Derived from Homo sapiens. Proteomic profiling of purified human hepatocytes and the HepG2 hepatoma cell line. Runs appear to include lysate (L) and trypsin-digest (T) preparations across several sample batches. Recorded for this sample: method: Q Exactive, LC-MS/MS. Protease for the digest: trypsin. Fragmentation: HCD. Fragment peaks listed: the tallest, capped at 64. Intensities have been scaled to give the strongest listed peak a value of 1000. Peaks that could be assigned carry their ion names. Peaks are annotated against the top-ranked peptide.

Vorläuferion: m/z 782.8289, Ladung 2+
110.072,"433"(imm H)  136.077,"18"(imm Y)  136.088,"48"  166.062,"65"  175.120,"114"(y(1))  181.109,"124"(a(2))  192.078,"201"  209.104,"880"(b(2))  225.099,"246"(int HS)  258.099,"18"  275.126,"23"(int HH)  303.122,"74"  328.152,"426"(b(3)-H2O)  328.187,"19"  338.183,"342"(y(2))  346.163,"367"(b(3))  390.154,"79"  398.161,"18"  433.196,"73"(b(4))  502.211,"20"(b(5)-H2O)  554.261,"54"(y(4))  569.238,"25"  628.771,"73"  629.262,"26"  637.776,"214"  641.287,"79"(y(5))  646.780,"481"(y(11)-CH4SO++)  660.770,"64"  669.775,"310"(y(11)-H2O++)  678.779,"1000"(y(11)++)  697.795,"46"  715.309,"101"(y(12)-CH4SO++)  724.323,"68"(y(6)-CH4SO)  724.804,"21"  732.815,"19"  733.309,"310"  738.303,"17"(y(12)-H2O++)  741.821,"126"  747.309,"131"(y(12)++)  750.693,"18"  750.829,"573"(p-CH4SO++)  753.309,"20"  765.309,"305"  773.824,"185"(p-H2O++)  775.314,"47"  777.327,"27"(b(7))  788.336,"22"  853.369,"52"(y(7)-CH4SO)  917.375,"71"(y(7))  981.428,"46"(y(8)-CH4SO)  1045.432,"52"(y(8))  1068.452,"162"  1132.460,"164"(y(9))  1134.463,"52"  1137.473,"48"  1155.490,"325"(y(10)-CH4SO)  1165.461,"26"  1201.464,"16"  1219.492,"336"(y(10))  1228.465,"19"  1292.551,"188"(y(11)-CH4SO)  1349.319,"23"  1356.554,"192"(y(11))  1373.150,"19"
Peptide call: AHHSSQEM(+15.99)SSEYR (prob. 99%)
PTMs: oxidation on M8
Elemental formula: C62H93N21O25S
Calculated monoisotopic mass: 1563.6372 Da
Mass error: +3.9 ppm
Bond coverage: 11 of 12
Taxon: Homo sapiens
Neutral mass: 1563.643 Da